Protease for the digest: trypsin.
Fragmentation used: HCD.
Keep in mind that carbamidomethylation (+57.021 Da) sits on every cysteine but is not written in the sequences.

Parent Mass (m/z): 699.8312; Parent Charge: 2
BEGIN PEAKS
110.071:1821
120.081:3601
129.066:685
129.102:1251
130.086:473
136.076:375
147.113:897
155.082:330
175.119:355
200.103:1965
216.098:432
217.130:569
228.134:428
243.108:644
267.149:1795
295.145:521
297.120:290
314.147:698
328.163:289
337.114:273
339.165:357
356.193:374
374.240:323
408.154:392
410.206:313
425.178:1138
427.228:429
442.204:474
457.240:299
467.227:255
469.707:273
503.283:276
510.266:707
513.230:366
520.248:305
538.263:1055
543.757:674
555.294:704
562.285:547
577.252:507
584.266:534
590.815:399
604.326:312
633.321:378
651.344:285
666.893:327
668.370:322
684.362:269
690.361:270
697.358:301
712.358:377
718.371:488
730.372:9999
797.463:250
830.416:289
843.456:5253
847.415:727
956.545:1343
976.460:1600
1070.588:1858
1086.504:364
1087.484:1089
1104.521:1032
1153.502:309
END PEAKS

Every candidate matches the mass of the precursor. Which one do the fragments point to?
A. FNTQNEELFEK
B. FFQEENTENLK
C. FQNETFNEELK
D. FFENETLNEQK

Option B.

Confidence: secure
Assignments: 120.081 is imm F, 129.102 is y(1)-H2O, 130.086 is y(1)-NH3, 147.113 is y(1), 267.149 is a(2), 295.145 is b(2), 374.240 is y(3), 503.283 is y(4), 543.757 is y(9)-H2O^2+, 604.326 is y(5), 718.371 is y(6), 847.415 is y(7), 976.460 is y(8), 1086.504 is y(9)-H2O, 1087.484 is y(9)-NH3, 1104.521 is y(9)